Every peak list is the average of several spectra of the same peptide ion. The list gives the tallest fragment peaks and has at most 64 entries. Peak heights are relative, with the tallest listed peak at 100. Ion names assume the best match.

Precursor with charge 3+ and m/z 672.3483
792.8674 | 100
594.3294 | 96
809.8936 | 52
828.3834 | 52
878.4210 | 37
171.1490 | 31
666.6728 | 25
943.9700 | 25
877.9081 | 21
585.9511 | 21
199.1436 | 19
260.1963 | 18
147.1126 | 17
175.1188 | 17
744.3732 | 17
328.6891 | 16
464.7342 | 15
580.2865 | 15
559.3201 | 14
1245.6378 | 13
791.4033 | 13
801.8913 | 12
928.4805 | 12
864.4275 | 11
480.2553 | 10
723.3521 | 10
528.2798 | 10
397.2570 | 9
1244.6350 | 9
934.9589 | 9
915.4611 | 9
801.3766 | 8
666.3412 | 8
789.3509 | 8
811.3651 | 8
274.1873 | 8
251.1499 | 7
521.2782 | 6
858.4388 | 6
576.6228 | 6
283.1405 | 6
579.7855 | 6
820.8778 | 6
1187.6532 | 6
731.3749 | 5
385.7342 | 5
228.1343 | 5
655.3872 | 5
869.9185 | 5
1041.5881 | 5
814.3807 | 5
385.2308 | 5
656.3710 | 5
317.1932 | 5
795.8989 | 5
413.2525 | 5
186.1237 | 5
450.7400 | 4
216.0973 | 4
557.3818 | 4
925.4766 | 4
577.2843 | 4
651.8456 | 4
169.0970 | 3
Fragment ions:
147.11  y1
260.20  y2
397.26  y3
1187.65  y10
594.33  y10++
651.85  y11++
801.89  y14++
858.44  y15++
915.46  y16++
943.97  y17++
186.12  b2
413.25  b4
528.28  b5
828.38  b8
809.89  b15++
878.42  b16++
934.96  b17++
169.10  b2-NH3
283.14  b3-NH3
811.37  b8-NH3
801.38  b15-NH3++
869.92  b16-NH3++
666.34  precursor-H2O+++
666.67  precursor-NH3+++
228.13  internal-NL
251.15  internal-HI
Proposed sequence: KGNLDANN[Deamidated]YRTGIAEHIK - 99%
Modifications: deamidation on N8 | Calculated monoisotopic mass: 2014.0232 Da | Explained intensity: 49% | Protein match: 5-methyltetrahydropteroyltriglutamate--homocysteine methyltransferase (metE, P25665) | Protein positions: 449-466 | Residues whose order the peaks leave open: A6-N7, Y9-E15

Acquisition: Biological source: Escherichia coli. The experiment used HCD for fragmentation.